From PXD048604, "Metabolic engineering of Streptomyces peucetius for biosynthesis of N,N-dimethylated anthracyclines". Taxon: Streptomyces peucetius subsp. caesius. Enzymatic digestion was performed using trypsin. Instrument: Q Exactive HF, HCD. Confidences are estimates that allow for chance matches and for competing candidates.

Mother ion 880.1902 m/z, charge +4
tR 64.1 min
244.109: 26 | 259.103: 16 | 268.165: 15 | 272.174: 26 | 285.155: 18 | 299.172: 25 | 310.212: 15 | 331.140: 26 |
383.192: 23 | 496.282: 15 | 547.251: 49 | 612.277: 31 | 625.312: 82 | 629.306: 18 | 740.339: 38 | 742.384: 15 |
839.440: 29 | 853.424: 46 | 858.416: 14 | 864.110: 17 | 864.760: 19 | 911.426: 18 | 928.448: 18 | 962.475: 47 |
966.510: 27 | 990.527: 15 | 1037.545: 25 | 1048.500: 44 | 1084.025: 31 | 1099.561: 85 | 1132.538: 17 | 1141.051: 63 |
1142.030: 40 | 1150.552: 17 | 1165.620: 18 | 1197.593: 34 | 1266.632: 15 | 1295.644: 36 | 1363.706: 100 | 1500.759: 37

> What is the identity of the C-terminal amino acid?
It is arginine (R).

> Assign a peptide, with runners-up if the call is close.
LANSGWIDAPVINAGDGTHQHPTQALLDAFTMR - confident, 99%

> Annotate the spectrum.
int GW 244.109, int NSG 259.103, int APV 268.165, b3 299.172, int PVI 310.212, int SGW 331.140, int DAPV 383.192, b6-NH3 612.277, y5 625.312, b6 629.306, y6 740.339, b7 742.384, y7 853.424, y24^3 864.110, b9-NH3 911.426, b9 928.448, y17^2 962.475, y8 966.510, y9 1037.545, y19^2 1048.500, y20^2 1084.025, y21-NH3^2 1132.538, y21^2 1141.051, y10 1165.620, y22^2 1197.593, y11 1266.632, y24^2 1295.644, y12 1363.706, y13 1500.759

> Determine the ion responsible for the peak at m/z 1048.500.
Peak m/z 1048.500 -> y19^2: the last 19 residues (GDGTHQHPTQALLDAFTMR), charge 2+.

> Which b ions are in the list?
b3, b6, b7 and b9.

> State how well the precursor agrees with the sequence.
Theory gives m/z 880.1875; the error is then +3.1 ppm.